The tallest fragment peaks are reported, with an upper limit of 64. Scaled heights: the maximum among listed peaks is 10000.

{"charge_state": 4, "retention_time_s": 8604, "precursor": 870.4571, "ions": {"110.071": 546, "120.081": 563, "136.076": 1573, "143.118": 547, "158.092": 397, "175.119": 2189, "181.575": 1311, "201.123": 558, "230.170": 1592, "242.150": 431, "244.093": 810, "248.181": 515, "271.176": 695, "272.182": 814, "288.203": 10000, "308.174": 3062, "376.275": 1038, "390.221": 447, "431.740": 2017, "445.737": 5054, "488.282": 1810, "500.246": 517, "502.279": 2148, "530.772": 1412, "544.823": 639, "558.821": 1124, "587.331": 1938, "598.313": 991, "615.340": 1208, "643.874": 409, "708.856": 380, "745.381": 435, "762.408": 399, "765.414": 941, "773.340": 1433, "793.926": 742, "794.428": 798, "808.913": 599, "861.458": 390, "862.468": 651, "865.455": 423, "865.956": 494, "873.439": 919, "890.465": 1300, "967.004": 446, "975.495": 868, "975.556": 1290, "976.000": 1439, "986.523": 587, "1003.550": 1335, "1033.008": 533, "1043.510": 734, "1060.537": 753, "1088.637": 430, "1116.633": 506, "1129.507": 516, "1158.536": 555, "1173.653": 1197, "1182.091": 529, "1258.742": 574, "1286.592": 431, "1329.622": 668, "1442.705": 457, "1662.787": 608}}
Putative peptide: [TMT6plex]-RNDFQLIGIQDGYLSLLQDSGEVREDLR
Est. probability: 0.99
Precursor error: -1.8 ppm | Bonds covered: 16 of 27 | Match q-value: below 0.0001 | Species: Mus musculus | Residues the ladder does not order: R1-D3, S15-L16, L17-D19, S20-D26
Identified fragments: 175.119 = y_1+ | 288.203 = y_2+ | 1060.537 = y_9+ | 530.772 = y_9++ | 708.856 = y_12++ | 808.913 = y_14++ | 865.455 = y_15++ | 975.495 = y_17++ | 1033.008 = y_18++ | 1182.091 = y_21++ | 615.340 = b_3+ | 308.174 = b_3++ | 762.408 = b_4+ | 890.465 = b_5+ | 445.737 = b_5++ | 1003.550 = b_6+ | 502.279 = b_6++ | 1116.633 = b_7+ | 558.821 = b_7++ | 1173.653 = b_8+ | 587.331 = b_8++ | 643.874 = b_9++ | 765.414 = b_11++ | 793.926 = b_12++ | 158.092 = y_1-NH3+ | 271.176 = y_2-NH3+ | 1043.510 = y_9-NH3+ | 1158.536 = y_10-NH3+ | 1286.592 = y_11-NH3+ | 242.150 = b_2-NH3++ | 598.313 = b_3-NH3+ | 745.381 = b_4-NH3+ | 873.439 = b_5-NH3+ | 986.523 = b_6-NH3+ | 967.004 = b_15-NH3++ | 862.468 = a_5+ | 975.556 = a_6+ | 1088.637 = a_7+ | 865.956 = precursor-H2O++++ | 201.123 = internal-LS | 244.093 = internal-QD | 500.246 = internal-VRED | 120.081 = immonium F | 136.076 = immonium Y | 230.170 = tag ion | 794.428 = b_12++ isotope | 976.000 = y_17++ isotope

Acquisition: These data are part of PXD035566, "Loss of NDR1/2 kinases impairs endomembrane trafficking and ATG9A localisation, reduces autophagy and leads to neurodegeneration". The sample comes from Mus musculus. Experimental condition: strain: C57BL/6J background; material: hippocampus; time: postnatal day 20; extract: total proteome (phospho-enrichment flow-through), high-pH reversed-phase fraction; tmt mix: 5 control and 5 Ndr1/2 double knockout hippocampi; fraction: high-pH fraction 4. Cleavage enzyme: trypsin. Fragmentation: HCD; instrument: Orbitrap Eclipse.